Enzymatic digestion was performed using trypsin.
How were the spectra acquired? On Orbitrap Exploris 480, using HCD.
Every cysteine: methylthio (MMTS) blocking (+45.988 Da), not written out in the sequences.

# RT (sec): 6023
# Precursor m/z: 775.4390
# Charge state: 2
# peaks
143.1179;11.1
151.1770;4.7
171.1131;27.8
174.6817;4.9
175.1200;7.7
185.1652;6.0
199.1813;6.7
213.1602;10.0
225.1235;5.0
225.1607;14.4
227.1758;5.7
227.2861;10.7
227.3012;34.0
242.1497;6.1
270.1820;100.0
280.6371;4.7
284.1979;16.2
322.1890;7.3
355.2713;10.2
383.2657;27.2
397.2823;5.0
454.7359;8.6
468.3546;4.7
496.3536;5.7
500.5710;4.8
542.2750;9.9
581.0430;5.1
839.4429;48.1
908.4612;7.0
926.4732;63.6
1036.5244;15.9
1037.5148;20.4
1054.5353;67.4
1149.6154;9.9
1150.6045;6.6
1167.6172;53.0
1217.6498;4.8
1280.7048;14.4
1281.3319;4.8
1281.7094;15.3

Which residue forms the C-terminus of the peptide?
Arginine, written R.

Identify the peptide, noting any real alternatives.
GLVILQSPTVGYFR
Estimated probability: 99%

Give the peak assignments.
270.1820 is b3 | 1054.5353 is y9 | 926.4732 is y8 | 1167.6172 is y10 | 839.4429 is y7 | 171.1131 is b2 | 383.2657 is b4 | 1037.5148 is y9-NH3 | 1036.5244 is y9-H2O | 1281.7094 is y11 iso1 | 1280.7048 is y11 | 143.1179 is a2 | 355.2713 is a4 | 213.1602 is internal LV | 1149.6154 is y10-H2O | 542.2750 is y4 | 454.7359 is y8-H2O(2+) | 175.1200 is y1 | 322.1890 is y2 | 908.4612 is y8-H2O | 199.1813 is internal IL-CO | 1150.6045 is y10-NH3 | 242.1497 is internal LQ | 185.1652 is internal LV-CO | 496.3536 is b5 | 227.1758 is internal IL | 468.3546 is a5